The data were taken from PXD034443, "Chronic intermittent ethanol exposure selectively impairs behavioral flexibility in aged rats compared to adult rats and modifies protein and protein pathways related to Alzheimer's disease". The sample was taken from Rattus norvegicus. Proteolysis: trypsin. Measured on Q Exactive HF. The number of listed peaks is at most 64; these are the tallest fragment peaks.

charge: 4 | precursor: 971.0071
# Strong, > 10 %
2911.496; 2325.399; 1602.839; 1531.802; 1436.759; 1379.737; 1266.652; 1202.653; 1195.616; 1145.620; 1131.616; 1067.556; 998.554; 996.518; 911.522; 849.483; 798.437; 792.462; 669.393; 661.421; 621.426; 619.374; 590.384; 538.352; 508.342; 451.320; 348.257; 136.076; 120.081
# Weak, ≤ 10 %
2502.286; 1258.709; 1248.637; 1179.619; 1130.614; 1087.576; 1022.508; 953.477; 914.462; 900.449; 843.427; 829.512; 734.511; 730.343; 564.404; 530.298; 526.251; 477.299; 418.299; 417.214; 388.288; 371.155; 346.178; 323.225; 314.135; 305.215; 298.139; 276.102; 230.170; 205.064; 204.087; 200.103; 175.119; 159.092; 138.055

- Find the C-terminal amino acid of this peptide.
  K (lysine).

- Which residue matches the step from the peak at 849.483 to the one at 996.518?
  The gap equals 147.035 and corresponds to methionine (M) with oxidation, which has a residue mass of 147.035.

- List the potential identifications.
  1) [TMTpro]-TAIAMGM[Oxidation]AQALGPDTPFTAIAGSEIFSLEMSK[TMTpro] [confident]

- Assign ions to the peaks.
  451.32 → y1
538.35 → y2
669.39 → y3
798.44 → y4
911.52 → y5
998.55 → y6
1145.62 → y7
1258.71 → y8
1531.80 → y11
1602.84 → y12
2502.29 → y21
477.30 → b2
590.38 → b3
661.42 → b4
792.46 → b5
849.48 → b6
996.52 → b7
1067.56 → b8
1195.62 → b9
1266.65 → b10
1379.74 → b11
1436.76 → b12
1131.62 → b9-CH4SO
1202.65 → b10-CH4SO
1248.64 → b10-H2O
200.10 → AQ internal
205.06 → GM[Oxidation] internal
276.10 → GM[Oxidation]A internal
314.14 → PDT internal
346.18 → TPF internal
371.16 → GPDT internal
417.21 → PFTA internal
530.30 → PFTAI internal
120.08 → immonium F
305.22 → whole tag

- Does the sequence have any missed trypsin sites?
  None present.

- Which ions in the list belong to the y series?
  y1, y2, y3, y4, y5, y6, y7, y8, y11, y12 and y21.